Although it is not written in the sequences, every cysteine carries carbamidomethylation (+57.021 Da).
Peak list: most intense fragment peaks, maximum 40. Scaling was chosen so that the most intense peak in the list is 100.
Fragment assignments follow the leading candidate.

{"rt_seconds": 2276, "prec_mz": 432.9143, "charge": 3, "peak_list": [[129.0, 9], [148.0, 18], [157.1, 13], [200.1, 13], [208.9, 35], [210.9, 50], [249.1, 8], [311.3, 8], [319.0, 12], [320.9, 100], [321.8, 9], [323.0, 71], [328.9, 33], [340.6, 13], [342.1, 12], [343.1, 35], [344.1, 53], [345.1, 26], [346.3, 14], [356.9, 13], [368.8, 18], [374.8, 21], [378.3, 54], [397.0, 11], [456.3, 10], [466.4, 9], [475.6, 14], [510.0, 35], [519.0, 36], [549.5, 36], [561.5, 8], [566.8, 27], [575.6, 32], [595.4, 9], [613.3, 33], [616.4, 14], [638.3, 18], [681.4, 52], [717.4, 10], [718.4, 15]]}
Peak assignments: 148.0 y1, 356.9 y7^2, 549.5 y11^2, 200.1 b2, 129.0 b3^2, 343.1 b7^2, 475.6 b10^2, 519.0 b11^2, 575.6 b12^2, 466.4 b10-H2O^2, 510.0 b11-H2O^2, 613.3 y6 or y12^2
Likeliest peptide: AKGKSIVGAHSLE (prob. 0.99)
Monoisotopic mass: 1295.7197 Da
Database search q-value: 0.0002
Source protein: 6-phosphogluconate dehydrogenase, decarboxylating (SPBC660.16, P78812)
Location: 50-62
Taxon: Schizosaccharomyces pombe
Measured neutral mass: 1295.721 Da
Residues the ladder does not order: A1-K2, K4-I6, G8-H10

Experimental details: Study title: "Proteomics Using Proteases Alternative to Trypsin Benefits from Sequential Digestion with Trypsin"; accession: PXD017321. The sample material stems from Schizosaccharomyces pombe OY26. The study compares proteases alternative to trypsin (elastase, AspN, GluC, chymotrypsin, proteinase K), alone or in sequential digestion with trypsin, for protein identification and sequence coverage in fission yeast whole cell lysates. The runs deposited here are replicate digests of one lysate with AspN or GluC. Digestion enzyme: Glu-C. Setup: LTQ Orbitrap Elite, CID. Fragment m/z values are accurate only to about 0.5.